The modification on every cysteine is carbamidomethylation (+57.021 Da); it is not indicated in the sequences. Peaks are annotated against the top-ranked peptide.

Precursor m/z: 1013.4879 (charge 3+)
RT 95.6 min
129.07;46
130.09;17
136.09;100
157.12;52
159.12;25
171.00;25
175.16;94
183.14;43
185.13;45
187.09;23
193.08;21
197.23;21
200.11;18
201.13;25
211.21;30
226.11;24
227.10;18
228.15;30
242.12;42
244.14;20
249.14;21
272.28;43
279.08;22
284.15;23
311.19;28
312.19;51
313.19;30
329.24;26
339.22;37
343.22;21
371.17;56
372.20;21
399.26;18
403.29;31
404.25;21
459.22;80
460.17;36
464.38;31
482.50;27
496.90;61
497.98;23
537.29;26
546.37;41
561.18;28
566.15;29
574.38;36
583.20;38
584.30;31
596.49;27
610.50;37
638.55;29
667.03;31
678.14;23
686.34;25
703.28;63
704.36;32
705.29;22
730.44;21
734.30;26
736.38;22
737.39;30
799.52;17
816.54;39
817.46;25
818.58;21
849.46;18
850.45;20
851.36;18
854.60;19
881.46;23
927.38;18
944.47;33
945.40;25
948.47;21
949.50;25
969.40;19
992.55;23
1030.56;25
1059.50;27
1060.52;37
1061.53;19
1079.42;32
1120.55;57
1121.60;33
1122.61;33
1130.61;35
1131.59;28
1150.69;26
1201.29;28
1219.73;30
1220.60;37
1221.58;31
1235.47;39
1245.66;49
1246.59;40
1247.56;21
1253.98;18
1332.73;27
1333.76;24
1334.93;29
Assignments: 175.16 -> y1+ +R; 312.19 -> y2+ +H; 459.22 -> y3+ +F; 574.38 -> y4+ +D; 703.28 -> y5+ +E; 944.47 -> y7+ +QI; 1059.50 -> y8+ +D; 1130.61 -> y9+ +A; 1245.66 -> y10+ +D; 1201.29 -> y21++; 129.07 -> b2+ +GA; 226.11 -> b3+ +P; 339.22 -> b4+ +L; 1120.55 -> b11+; 1219.73 -> b12+ +V; 610.50 -> b12++; 1332.73 -> b13+ +L; 667.03 -> b13++; 157.12 -> y1-H2O+; 686.34 -> y5-NH3+; 311.19 -> a4+; 136.09 -> imm. Y; 704.36 -> y5+ 13C; 945.40 -> y7+ 13C; 1121.60 -> b11+ 13C; 1131.59 -> y9+ 13C; 1246.59 -> y10+ 13C; 1333.76 -> b13+ 13C
Peptide: GAPLLGEHTDEVLAGLGYDADQIEDFHR, probability 0.99
Mods: none
Elemental formula: C133H200N36O46
Intensity explained: 37%
Bond coverage: 16 of 27
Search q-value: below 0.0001
Precursor neutral mass: 3037.442 Da
Order not fixed by the main ion series: G1-A2, L5-E7, H8-E11, A14-Y18, Q22-I23

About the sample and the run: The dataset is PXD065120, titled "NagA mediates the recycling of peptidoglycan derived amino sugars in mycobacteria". The material is from Mycolicibacterium smegmatis. Recorded for this sample: material: whole cells; medium: Middlebrook 7H9; time: mid-exponential phase (OD600 0.8); genotype: nagA deletion mutant. The proteins had been digested by trypsin. For these measurements the instrument was Orbitrap Fusion. The fragment scans are low resolution (about ±0.5 m/z).